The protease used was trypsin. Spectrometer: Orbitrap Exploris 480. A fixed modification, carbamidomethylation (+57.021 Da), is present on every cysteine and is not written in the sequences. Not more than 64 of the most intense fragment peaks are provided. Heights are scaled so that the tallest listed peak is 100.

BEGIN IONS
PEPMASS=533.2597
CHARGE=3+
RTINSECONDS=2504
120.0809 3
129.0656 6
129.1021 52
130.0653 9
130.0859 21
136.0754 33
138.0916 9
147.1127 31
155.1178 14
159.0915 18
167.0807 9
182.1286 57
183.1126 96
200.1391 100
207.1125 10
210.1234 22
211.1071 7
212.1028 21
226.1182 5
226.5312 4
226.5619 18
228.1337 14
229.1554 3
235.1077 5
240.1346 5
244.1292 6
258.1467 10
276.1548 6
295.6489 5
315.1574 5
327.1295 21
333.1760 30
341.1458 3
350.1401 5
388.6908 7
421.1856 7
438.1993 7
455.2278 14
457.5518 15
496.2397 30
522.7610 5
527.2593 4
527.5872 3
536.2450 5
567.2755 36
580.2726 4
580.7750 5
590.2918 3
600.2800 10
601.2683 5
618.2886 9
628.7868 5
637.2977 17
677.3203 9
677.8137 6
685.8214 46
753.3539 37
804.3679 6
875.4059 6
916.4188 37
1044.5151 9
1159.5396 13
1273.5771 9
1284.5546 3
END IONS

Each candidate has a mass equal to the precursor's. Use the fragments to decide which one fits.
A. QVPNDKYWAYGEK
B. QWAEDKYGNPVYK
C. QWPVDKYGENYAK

Selected: A, QVPNDKYWAYGEK. How many b and y ions match? 15 for A, 1 for B and 1 for C.

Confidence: near certain
Fragment ions: y1 (147.1127); y2 (276.1548); y3 (333.1760); y4 (496.2397); y5 (567.2755); y6 (753.3539); y7 (916.4188); y8 (1044.5151); y8^2+ (522.7610); y9 (1159.5396); y9^2+ (580.2726); y10 (1273.5771); y10^2+ (637.2977); y11^2+ (685.8214); y11^3+ (457.5518); b2 (228.1337); y1-H2O (129.1021); y1-NH3 (130.0859); y2-H2O (258.1467); y10-NH3^2+ (628.7868); b2-H2O (210.1234); b2-NH3 (211.1071); b5-H2O (536.2450); a2 (200.1391); p-H2O^3+ (527.2593); p-NH3^3+ (527.5872); internal AY-CO (207.1125); internal PN (212.1028); internal AY (235.1077); internal DK (244.1292); internal PND (327.1295); internal YWA (421.1856); internal PNDKY (618.2886); internal PNDKYW (804.3679); Y immonium (136.0754); W immonium (159.0915); y9^2+ isotope (580.7750)